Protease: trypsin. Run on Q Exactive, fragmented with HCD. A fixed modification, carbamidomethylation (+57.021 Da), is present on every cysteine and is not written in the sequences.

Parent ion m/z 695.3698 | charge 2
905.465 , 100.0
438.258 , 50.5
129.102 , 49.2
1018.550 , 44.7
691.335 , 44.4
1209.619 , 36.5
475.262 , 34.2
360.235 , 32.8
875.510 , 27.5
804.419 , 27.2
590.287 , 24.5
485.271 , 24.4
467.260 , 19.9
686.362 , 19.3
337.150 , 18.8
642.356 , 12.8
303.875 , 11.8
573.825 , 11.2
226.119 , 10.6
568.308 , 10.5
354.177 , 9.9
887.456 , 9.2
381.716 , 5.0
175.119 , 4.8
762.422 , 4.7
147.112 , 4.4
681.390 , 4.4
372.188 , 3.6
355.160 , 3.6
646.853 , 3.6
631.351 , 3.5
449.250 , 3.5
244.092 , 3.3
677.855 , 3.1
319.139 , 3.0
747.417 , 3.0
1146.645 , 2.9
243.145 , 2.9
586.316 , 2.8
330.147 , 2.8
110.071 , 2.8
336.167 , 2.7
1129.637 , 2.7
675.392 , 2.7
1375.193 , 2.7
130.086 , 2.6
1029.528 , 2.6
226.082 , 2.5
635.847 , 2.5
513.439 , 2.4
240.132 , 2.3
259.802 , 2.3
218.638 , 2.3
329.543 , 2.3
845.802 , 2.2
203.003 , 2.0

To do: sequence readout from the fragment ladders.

A neutral mass of 1388.725 Da follows from the precursor at m/z 695.3698 with charge 2+.

y ladder, read from the C-terminal end, beginning with water plus a proton (19.018):
y1 175.119: +156.101 = R
y3 360.235: +185.116 = a gap that may be G + K (this step gives no order)
y4 475.262: +115.027 = D
y5 590.287: +115.025 = maybe D
y6 691.335: +101.048 = T
y7 804.419: +113.084 = L/I
y8 905.465: +101.046 = T
y9 1018.550: +113.085 = L/I
y10 1146.645: +128.095 = K
Last y ion to whole peptide (MH+): 243.09 = a gap that may be D + Q, or E + N, or G + W (this step gives no order)

The b-ion series, read from the N-terminus, with a start of 1.007 (one proton):
b2 244.092: +243.085 = a gap that may be D + Q, or E + N, or G + W (this step gives no order)
b3 372.188: +128.096 = K
b4 485.271: +113.083 = L/I
b5 586.316: +101.045 = T

These steps get as far as (243.085 Da)KLTLT(115.025 Da)D(185.116 Da)R, leaving the gaps open. Leu and Ile weigh the same, so both are written L.

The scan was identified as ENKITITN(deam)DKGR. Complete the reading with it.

The gap of 243.085 is EN, calculated 243.086.
The gap of 115.025 is N(deam), calculated 115.027.
The gap of 185.116 is KG, calculated 185.116.
Its calculated mass is 1388.726 Da, and the precursor gives 1388.725.

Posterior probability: 0.99
Assigned peaks: 175.119 y1, 226.082 b2-H2O, 243.145 internal NK, 244.092 b2, 354.177 b3-H2O, 355.160 b3-NH3, 360.235 y3, 372.188 b3, 467.260 b4-H2O, 475.262 y4, 485.271 b4, 568.308 b5-H2O, 573.825 y10^2+, 586.316 b5, 590.287 y5, 681.390 b6-H2O, 686.362 p-H2O^2+, 691.335 y6, 804.419 y7, 887.456 y8-H2O, 905.465 y8, 1018.550 y9, 1146.645 y10